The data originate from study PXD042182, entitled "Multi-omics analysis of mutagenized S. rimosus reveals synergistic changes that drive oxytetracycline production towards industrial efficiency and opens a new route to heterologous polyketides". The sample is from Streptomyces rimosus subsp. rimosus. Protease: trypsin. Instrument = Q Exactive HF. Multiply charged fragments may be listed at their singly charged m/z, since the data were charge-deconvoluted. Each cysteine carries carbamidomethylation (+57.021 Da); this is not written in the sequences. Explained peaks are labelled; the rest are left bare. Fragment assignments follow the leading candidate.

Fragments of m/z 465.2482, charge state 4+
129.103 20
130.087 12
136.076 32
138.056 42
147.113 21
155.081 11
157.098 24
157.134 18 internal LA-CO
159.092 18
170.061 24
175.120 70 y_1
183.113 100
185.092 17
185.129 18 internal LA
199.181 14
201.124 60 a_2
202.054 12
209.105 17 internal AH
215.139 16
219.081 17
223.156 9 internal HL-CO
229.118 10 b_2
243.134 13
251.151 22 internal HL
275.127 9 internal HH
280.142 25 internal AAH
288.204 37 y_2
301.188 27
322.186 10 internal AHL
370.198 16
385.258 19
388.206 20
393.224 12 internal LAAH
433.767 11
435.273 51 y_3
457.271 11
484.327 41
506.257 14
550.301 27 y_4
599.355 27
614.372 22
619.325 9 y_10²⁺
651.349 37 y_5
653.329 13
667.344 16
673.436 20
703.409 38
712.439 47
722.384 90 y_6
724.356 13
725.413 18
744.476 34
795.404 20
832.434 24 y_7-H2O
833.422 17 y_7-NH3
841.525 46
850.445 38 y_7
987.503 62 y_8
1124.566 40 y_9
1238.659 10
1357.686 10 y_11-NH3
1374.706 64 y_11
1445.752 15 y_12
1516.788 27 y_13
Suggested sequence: EVLAAHLHHQATDFLR (firm)
Matched intensity: 49%; Source protein: CHAD domain protein (SRIMR7_16460, A0ABY3Z1B8); Species: Streptomyces rimosus; Precursor neutral mass: 1856.964 Da